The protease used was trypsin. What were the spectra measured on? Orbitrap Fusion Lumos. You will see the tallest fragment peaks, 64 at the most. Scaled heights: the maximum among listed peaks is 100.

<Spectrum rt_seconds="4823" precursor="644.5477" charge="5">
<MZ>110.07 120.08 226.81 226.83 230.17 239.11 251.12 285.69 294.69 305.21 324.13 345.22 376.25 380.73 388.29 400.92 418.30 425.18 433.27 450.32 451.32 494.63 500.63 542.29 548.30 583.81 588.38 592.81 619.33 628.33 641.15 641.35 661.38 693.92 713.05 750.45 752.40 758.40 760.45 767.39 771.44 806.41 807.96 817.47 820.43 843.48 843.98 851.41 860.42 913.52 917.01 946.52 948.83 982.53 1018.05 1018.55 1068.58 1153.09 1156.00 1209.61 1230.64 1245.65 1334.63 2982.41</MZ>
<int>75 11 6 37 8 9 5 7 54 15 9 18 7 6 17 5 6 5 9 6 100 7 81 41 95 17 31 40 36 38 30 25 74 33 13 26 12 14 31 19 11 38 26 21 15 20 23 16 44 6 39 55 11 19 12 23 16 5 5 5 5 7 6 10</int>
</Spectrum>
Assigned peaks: 110.07 H immonium | 120.08 F immonium | 239.11 internal HT | 294.69 y_2²⁺ | 305.21 tag ion | 324.13 internal GEH | 345.22 y_3²⁺ | 376.25 b_1 | 400.92 y_7³⁺ | 425.18 internal GEHT | 433.27 b_2 | 451.32 y_1 | 500.63 y_10³⁺ | 542.29 b_8²⁺ | 548.30 b_3 | 583.81 b_9-H2O²⁺ | 588.38 y_2 | 592.81 b_9²⁺ | 619.33 b_10-H2O²⁺ | 628.33 b_10²⁺ | 641.15 precursor-NH3⁵⁺ | 641.35 precursor-NH3⁵⁺ iso1 | 661.38 b_4 | 750.45 y_10²⁺ | 758.40 y_17³⁺ | 760.45 b_5 | 767.39 b_12²⁺ | 806.41 b_20³⁺ | 807.96 y_11²⁺ | 817.47 b_6 | 820.43 y_19³⁺ | 843.48 y_12²⁺ | 843.98 y_12²⁺ iso1 | 851.41 b_14-H2O²⁺ | 860.42 b_14²⁺ | 917.01 y_13²⁺ | 946.52 b_7 | 982.53 y_14²⁺ | 1018.05 y_15²⁺ | 1018.55 y_15²⁺ iso1 | 1068.58 y_16²⁺
Proposed sequence: [+304.2071]-AGDIVGEHTAMFADIGERLEITHK[+304.2071]
Conf.: 65%
Other possibilities: [+304.2071]-AGDIVGEHTAMFADIGERIEITHK[+304.2071] (35%)